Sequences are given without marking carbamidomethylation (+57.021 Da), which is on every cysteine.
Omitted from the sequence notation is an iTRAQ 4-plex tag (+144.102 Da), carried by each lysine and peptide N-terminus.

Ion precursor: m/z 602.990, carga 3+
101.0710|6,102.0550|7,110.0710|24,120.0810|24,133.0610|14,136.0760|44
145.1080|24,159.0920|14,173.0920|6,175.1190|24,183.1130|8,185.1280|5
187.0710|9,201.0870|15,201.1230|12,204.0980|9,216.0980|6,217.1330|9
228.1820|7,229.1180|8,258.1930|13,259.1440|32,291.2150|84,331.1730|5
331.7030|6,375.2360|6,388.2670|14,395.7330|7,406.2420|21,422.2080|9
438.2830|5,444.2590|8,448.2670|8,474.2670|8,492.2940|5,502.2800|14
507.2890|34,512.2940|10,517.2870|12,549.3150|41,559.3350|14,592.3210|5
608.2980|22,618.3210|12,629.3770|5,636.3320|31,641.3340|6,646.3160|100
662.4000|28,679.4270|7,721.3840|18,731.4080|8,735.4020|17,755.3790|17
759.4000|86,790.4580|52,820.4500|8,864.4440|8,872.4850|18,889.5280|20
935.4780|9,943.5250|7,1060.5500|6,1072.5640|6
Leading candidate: ISEGDLIAEVETDK
How sure: 99%
Monoisotopic mass: 1805.9502 Da
Explained intensity: 49%
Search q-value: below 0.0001
From protein: Dihydrolipoyllysine-residue acetyltransferase component of pyruvate dehydrogenase complex, mitochondrial (Dlat, Q8BMF4)
Organism: Mus musculus
Identified fragments: 291.22 [y1 +K]; 406.24 [y2 +D]; 507.29 [y3 +T]; 636.33 [y4 +E]; 735.40 [y5 +V]; 864.44 [y6 +E]; 935.48 [y7 +A]; 258.19 [b1 +I]; 474.27 [b3 +SE]; 646.32 [b5 +GD]; 759.40 [b6 +L]; 872.49 [b7 +I]; 943.53 [b8 +A]; 1072.56 [b9 +E]; 618.32 [y4-H2O]; 731.41 [a6]; 173.09 [int AE-CO]; 185.13 [int IA]; 187.07 [int EG]; 201.09 [int AE]; 201.12 [int DL-CO]; 229.12 [int DL]; 102.06 [imm. E]; 145.11 [intact tag]

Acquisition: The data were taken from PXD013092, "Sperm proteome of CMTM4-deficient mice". Taxonomy: Mus musculus. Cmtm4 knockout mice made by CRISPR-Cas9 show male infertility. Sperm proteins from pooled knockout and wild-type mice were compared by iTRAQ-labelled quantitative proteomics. Experimental condition: material: sperm; itraq mix: Cmtm4 knockout and wild type. Protein cleavage by trypsin. Mass spectrometer used: Q Exactive.